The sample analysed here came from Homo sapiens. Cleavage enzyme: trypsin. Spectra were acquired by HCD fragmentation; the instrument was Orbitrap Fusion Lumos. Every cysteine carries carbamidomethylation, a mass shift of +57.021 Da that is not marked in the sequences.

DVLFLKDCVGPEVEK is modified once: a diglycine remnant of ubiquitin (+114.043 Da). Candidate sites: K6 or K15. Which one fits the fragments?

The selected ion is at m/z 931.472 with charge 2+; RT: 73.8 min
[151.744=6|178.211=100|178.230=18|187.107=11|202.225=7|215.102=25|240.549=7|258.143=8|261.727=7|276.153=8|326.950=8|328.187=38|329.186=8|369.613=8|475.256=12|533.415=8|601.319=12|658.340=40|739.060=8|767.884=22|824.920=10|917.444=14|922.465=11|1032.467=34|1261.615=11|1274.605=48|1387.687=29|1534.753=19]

For y6 at 658.340, y8 at 917.444 and y9 at 1032.467, K6 gives a match and placement on K15 gives none. It is on K6, making the peptide DVLFLK(gg)DCVGPEVEK.

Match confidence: high
Peaks accounted for: a2 187.107, b2 215.102, y2-H2O 258.143, y2 276.153, b3 328.187, b4 475.256, y5 601.319, y6 658.340, y12 2+ 767.884, y8 917.444, parent-H2O 2+ 922.465, y9 1032.467, b10 1261.615, y10 1274.605, y11 1387.687, y12 1534.753